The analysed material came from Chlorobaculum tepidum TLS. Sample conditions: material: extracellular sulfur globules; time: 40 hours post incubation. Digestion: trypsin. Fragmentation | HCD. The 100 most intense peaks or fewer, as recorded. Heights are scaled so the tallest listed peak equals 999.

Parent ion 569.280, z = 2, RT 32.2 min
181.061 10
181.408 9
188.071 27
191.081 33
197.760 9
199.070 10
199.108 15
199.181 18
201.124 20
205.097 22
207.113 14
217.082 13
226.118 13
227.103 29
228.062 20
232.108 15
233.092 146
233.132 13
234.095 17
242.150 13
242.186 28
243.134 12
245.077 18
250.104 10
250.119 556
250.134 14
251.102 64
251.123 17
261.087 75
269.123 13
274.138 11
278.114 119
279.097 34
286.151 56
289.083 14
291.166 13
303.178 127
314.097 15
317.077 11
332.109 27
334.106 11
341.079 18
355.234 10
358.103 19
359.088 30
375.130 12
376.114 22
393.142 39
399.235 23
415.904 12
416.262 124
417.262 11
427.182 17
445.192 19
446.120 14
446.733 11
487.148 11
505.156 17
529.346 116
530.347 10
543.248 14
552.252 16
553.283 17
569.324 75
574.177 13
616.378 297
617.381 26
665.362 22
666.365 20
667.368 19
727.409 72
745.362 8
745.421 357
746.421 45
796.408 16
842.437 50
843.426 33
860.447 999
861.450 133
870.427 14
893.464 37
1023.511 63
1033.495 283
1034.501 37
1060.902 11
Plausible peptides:
- NYDESLIQR (confidence 0.99)
Calculated mass: 1136.5462 Da; Matched intensity: 74%; Bonds covered: 7 of 8; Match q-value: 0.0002; Protein: GTP pyrophosphokinase (relA, Q8KC80); Residues: 26-34; Neutral mass: 1136.545 Da; Residues whose order the peaks leave open: Q8-R9
Marked peaks: int ES-H2O = 199.070; int SL = 201.124; int ES = 217.082; int IQ = 242.150; int DE = 245.077; a2 = 250.119; int YD-CO = 251.102; a2 iso1 = 251.123; b2-NH3 = 261.087; b2 = 278.114; int YD = 279.097; y2-NH3 = 286.151; y2 = 303.178; int DES-H2O = 314.097; int DES = 332.109; int LIQ = 355.234; b3-H2O = 375.130; b3-NH3 = 376.114; b3 = 393.142; y3-NH3 = 399.235; y3 = 416.262; y3 iso1 = 417.262; int DESL = 445.192; b4-NH3 = 505.156; y4 = 529.346; y4 iso1 = 530.347; y5 = 616.378; y5 iso1 = 617.381; y6-H2O = 727.409; y6 = 745.421; y6 iso1 = 746.421; y7-H2O = 842.437; y7-NH3 = 843.426; y7 = 860.447; y7 iso1 = 861.450; y8 = 1023.511